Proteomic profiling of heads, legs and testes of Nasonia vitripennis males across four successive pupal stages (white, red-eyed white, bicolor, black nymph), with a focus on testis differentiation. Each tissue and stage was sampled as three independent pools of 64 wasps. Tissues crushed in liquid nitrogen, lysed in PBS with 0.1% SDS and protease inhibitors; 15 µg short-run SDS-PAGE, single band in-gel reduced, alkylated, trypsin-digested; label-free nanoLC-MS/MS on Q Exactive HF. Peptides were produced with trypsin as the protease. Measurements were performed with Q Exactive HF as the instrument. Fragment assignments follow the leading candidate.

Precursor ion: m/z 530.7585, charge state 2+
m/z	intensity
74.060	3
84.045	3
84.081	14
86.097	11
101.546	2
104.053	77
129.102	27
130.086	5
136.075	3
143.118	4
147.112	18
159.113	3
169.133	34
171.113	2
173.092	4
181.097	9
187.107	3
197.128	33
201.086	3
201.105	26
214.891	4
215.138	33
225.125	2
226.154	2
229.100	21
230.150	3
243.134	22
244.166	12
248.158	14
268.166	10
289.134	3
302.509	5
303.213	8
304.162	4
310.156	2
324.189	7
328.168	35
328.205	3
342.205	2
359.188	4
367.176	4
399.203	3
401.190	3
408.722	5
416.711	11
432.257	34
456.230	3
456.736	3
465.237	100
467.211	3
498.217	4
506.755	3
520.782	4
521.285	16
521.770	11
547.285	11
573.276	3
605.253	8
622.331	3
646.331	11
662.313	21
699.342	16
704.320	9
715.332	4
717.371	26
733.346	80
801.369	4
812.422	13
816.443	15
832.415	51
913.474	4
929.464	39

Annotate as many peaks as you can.
147.112 is y1, 303.213 is y2, 432.257 is y3, 547.285 is y4, 662.313 is y5, 733.346 is y6, 367.176 is y6++, 832.415 is y7, 416.711 is y7++, 929.464 is y8, 465.237 is y8++, 229.100 is b2, 328.168 is b3, 399.203 is b4, 129.102 is y1-H2O, 130.086 is y1-NH3, 715.332 is y6-H2O, 456.230 is y8-H2O++, 310.156 is b3-H2O, 201.105 is a2, 143.118 is internal VA-CO, 169.133 is internal PV-CO, 171.113 is internal VA, 197.128 is internal PV, 268.166 is internal PVA, 498.217 is internal PVADD, 84.045 is immonium E-H2O, 84.081 is immonium K-NH3, 104.053 is immonium M, 456.736 is y8-H2O++ isotope

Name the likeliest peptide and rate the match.
MPVADDERK
Conf.: almost certain

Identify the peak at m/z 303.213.
At m/z 303.213: y2, corresponding to the last 2 residues (RK), charge 1+.

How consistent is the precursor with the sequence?
By calculation the m/z is 530.7582, which means an error of +0.5 ppm.